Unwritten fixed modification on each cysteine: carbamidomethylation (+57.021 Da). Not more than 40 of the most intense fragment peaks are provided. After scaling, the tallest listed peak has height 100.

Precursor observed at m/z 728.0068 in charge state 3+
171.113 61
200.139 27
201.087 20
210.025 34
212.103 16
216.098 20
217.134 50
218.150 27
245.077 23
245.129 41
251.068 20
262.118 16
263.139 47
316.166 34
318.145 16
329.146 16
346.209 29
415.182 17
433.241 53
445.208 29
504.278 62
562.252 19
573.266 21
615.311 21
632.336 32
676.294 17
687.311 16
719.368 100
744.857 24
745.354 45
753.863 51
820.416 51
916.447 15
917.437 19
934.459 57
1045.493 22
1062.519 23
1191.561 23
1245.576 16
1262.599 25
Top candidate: GLEDFNPFAEQNTSQASGAAK 0.99
Modified residues: none; Monoisotopic mass: 2180.9974 Da; Mass error: +0.5 ppm; Explained intensity: 91%; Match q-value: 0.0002; Source protein: Secretory carrier-associated membrane protein (PLOB_00018716, A0ABN8NLD0); Location: 32-52; Precursor neutral mass: 2180.999 Da; Order taken from the database: G1-L2, E3-D4, P7-F8, G18-A19, A20-K21
Ions assigned:
171.113,b2
200.139,y2-H2O
201.087,int. AE
212.103,int. NP
216.098,int. NT
217.134,int. PF-CO
218.150,y2
245.077,int. ED
245.129,int. PF
262.118,int. FN
316.166,int. PFA
329.146,int. AEQ
346.209,y4
415.182,b4
433.241,y5
445.208,int. PFAE
504.278,y6
562.252,b5
573.266,int. PFAEQ
615.311,y7-NH3
632.336,y7
676.294,b6
687.311,int. PFAEQN
719.368,y8
744.857,y15-H2O^2
745.354,y15-NH3^2
753.863,y15^2
820.416,y9
916.447,y10-H2O
917.437,y10-NH3
934.459,y10
1045.493,y11-NH3
1062.519,y11
1191.561,y12
1245.576,y13-NH3
1262.599,y13

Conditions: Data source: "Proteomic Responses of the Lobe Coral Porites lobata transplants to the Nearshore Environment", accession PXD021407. Species of origin: Porites lobata. Recorded for this sample: material: coral fragment; extract: host S9 post-mitochondrial protein fraction, tryptic digest. The sample was digested using trypsin. Instrument: Q Exactive (fragmentation by HCD).